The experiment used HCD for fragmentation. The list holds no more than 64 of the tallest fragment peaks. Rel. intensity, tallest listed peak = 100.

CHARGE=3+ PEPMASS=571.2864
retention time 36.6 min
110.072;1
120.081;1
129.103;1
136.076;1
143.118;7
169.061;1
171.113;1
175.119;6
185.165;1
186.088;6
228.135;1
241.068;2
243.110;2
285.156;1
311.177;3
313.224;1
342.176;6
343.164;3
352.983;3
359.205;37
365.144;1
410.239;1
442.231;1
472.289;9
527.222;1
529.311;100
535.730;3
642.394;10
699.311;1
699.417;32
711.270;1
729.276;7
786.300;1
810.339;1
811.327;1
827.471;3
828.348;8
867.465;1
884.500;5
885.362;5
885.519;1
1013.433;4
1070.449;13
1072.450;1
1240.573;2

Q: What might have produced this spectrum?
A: MMNHSQVGQGIGIPSR
Estimated confidence: 0.99

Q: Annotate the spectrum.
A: {"175.119": "y1", "359.205": "y3", "472.289": "y4", "529.311": "y5", "642.394": "y6", "699.417": "y7", "827.471": "y8", "884.500": "y9", "729.276": "b6", "365.144": "b6^2", "828.348": "b7", "885.362": "b8", "1013.433": "b9", "1070.449": "b10", "535.730": "b10^2", "1240.573": "b12", "342.176": "y3-17", "228.135": "y4-17^2", "867.465": "y9-17", "711.270": "b6-18", "810.339": "b7-18", "811.327": "b7-17", "527.222": "b10-17^2", "143.118": "int(GI-28)", "171.113": "int(GI)", "186.088": "int(GQ)", "243.110": "int(GQG)", "285.156": "int(QVG)", "110.072": "imm(H)"}

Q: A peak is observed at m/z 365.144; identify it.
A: The signal at m/z 365.144 is annotated b6^2: the first 6 residues (MMNHSQ), charge 2+.